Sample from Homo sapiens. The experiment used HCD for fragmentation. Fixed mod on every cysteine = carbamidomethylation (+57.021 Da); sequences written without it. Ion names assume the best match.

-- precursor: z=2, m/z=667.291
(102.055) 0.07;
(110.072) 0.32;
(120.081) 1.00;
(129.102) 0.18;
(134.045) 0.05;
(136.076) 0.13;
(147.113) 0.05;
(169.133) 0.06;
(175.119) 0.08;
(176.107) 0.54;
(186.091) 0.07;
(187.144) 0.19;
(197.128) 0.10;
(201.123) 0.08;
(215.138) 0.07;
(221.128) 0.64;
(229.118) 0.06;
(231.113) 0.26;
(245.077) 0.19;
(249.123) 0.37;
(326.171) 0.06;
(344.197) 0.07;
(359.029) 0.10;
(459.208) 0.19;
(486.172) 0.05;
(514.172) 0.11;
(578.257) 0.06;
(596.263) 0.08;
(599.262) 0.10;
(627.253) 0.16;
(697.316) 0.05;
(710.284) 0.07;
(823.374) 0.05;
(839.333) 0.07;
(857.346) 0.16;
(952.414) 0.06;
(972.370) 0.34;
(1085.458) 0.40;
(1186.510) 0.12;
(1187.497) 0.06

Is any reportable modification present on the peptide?
None to report.

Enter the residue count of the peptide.
11 amino acid residues.

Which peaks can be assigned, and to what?
102.055 imm. E; 110.072 imm. H; 120.081 imm. F; 134.045 y1; 169.133 internal PV-CO; 187.144 internal TL-CO; 197.128 internal PV; 201.123 internal LD-CO; 215.138 internal TL; 221.128 a2; 229.118 internal LD; 231.113 b2-H2O; 245.077 y2-H2O; 249.123 b2; 326.171 internal PVE; 344.197 b3-H2O; 459.208 y4; 514.172 internal DCTH; 578.257 y5-H2O; 596.263 y5; 697.316 y6; 839.333 y7-H2O; 857.346 y7; 972.370 y8; 1085.458 y9; 1186.510 y10

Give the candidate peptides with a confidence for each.
* FTLDCTHPVED (prob. 99%)

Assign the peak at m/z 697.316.
Peak m/z 697.316 -> y6: the last 6 residues (THPVED), charge 1+.

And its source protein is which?
Large ribosomal subunit protein eL22 (RPL22, P35268), residues 21 to 31.

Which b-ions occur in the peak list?
b2.